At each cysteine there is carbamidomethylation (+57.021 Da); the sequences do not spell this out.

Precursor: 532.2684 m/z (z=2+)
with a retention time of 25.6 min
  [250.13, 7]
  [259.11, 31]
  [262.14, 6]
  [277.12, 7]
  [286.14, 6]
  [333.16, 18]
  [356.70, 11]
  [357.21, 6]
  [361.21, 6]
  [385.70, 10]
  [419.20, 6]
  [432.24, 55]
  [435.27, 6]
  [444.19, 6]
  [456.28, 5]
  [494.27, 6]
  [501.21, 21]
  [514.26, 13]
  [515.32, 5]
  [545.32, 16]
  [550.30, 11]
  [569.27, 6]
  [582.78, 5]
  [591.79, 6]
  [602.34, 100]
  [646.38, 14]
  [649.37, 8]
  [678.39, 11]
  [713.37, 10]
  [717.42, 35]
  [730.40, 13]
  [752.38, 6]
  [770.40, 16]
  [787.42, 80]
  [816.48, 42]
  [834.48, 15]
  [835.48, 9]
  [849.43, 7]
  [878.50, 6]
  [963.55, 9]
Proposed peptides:
- EFGQGLWAR | 99%
Precursor mass error: -2.3 ppm
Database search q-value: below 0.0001
Protein match: Peptidase, M3 (Thimet oligopeptidase) family (MXAN_7104, Q1CWK6)
Neutral mass: 1062.522 Da
Order taken from the database: E1-F2, W7-R9
Peak identities: 259.11 [b2-18] | 277.12 [b2] | 333.16 [internal FGQ] | 385.70 [y7-17(2+)] | 432.24 [y3] | 444.19 [b4-18] | 501.21 [b5-18] | 545.32 [y4] | 602.34 [y5] | 713.37 [y6-17] | 730.40 [y6] | 770.40 [y7-17] | 787.42 [y7]
Looks chimeric with: VFVAATLVDK [z=2] - 262.14 [y2] | 361.21 [y3] | 646.38 [y6] | 717.42 [y7] | 816.48 [y8] | 963.55 [y9]

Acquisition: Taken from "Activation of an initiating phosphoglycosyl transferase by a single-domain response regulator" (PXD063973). The sample material stems from Myxococcus xanthus DK 1622. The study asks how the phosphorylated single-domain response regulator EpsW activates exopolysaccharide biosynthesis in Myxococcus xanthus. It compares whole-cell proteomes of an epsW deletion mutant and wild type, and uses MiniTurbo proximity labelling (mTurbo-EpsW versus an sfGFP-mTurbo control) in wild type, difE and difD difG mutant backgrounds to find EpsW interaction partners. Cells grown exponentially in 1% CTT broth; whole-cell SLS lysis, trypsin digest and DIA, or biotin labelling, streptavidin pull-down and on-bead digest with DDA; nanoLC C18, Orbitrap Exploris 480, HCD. The sample: strain: DK1622 background; material: cells. The peptides come from proteins digested with trypsin. The fragmentation method was HCD, and the measurements were made on Orbitrap Exploris 480.